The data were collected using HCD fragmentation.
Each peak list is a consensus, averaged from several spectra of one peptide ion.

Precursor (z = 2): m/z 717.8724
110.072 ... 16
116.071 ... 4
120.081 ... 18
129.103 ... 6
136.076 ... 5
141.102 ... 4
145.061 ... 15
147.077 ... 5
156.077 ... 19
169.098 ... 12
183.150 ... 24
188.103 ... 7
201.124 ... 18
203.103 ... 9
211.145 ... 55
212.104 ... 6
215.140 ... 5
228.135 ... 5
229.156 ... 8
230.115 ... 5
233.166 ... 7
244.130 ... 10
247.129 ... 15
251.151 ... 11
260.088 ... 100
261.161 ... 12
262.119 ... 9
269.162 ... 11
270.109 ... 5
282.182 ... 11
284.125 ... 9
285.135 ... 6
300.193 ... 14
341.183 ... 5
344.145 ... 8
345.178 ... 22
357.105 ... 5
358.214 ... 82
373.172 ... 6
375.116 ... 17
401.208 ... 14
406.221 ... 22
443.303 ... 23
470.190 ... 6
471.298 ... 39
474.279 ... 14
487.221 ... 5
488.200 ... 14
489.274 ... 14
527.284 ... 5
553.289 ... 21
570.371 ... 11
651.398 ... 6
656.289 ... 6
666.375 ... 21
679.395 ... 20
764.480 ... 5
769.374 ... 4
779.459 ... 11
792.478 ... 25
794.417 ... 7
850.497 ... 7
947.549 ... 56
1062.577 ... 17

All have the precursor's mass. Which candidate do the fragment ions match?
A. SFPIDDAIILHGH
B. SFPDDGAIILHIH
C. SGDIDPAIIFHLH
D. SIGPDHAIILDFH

SGDIDPAIIFHLH, labeled C.

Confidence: firm
Labelled peaks:
110.072	H immonium
120.081	F immonium
145.061	b2
156.077	y1
251.151	y2-H2O
260.088	b3
269.162	y2
282.182	internal-PAI
284.125	internal-DPA
344.145	internal-DID
345.178	a4
373.172	b4
406.221	y3
470.190	b5-H2O
474.279	y8^2+
488.200	b5
553.289	y4
656.289	b7
666.375	y5
679.395	internal-PAIIFH
769.374	b8
779.459	y6
850.497	y7
947.549	y8
1062.577	y9